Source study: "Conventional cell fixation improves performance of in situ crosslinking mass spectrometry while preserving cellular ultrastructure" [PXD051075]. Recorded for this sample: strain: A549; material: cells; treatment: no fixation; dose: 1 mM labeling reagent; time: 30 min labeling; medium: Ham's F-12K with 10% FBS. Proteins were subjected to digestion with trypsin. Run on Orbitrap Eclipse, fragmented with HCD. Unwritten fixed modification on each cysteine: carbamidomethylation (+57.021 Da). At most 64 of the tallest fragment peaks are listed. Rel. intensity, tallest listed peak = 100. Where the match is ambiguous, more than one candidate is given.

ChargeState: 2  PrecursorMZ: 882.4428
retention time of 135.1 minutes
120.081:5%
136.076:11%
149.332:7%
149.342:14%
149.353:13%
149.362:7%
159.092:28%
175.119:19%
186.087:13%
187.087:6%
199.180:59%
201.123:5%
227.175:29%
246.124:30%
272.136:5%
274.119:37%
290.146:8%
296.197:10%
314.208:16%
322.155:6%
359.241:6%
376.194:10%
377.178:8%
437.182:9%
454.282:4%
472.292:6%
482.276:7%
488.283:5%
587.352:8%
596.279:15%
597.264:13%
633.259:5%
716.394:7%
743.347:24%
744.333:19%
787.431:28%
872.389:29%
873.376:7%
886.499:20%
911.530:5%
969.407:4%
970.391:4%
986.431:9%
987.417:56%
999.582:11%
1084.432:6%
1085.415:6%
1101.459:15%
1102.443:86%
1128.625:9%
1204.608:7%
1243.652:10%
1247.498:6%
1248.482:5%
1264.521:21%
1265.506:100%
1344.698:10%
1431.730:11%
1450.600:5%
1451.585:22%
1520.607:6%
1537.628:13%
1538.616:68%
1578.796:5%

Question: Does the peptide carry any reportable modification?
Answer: Yes, report propionylation on K14.

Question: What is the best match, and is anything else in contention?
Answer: GQFSTDELVAEVEK(prop)R (prob. 0.90)

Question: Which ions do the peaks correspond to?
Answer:
| m/z | ion |
|---|---|
| 787.431 | y6 |
| 886.499 | y7 |
| 175.119 | y1 |
| 186.087 | b2 |
| 1431.730 | y12 |
| 999.582 | y8 |
| 1344.698 | y11 |
| 1243.652 | y10 |
| 1128.625 | y9 |
| 587.352 | y4 |
| 716.394 | y5 |
| 359.241 | y2 |
| 488.283 | y3 |
| 1578.796 | y13 |
| 120.081 | imm F |

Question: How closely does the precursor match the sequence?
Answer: That is an error of -1.5 ppm, since the calculated m/z is 882.4441.

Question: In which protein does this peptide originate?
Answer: Clathrin heavy chain 2 (CLTCL1, P53675, Homo sapiens), residues 838 to 852 (shared; other genes: 1).

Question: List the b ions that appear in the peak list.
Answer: b2.